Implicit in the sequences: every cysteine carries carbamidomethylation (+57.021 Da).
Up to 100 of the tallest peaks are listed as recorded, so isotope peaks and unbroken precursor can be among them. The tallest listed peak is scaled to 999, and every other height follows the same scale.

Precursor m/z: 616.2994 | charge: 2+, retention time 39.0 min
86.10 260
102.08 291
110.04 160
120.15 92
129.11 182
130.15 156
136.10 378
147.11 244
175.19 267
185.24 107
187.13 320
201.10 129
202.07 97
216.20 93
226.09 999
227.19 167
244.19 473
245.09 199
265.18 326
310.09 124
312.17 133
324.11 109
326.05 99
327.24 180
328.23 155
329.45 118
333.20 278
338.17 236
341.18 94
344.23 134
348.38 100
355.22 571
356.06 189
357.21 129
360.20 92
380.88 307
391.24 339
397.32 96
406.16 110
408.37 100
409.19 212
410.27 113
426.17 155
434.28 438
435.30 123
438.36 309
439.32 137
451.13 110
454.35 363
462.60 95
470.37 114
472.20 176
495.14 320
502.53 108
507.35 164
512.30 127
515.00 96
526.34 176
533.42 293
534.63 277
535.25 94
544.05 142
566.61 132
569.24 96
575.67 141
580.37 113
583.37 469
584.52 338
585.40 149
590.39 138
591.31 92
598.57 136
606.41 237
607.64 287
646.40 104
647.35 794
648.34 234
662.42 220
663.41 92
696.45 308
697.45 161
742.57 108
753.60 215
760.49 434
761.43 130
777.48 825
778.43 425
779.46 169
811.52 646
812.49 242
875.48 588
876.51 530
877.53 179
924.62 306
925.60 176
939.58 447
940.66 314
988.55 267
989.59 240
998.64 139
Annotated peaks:
175.19 → y(1) +R
590.39 → y(4) +HM(+15.99)M
647.35 → y(5) +G
760.49 → y(6) +I
380.88 → y(6)^2
875.48 → y(7) +D
438.36 → y(7)^2
988.55 → y(8) +L
495.14 → y(8)^2
244.19 → b(3) +GSV
472.20 → b(5) +LD
454.35 → b(5)-H2O
216.20 → a(3)
607.64 → prec-H2O^2
86.10 → imm. L/I
110.04 → imm. H
648.34 → y(5) iso1
Top candidate: GSVLDIGHM(+15.99)MR
Confidence: 0.50
Other candidates: GSVLDIGHMM(+15.99)R (prob. 0.45)
These differ only in where the modification sits.

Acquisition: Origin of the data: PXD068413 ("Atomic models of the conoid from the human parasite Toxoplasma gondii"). Organism: Toxoplasma gondii. Enzyme: trypsin. Note that the instrument was Orbitrap Eclipse. The fragment scans are low resolution (about ±0.5 m/z).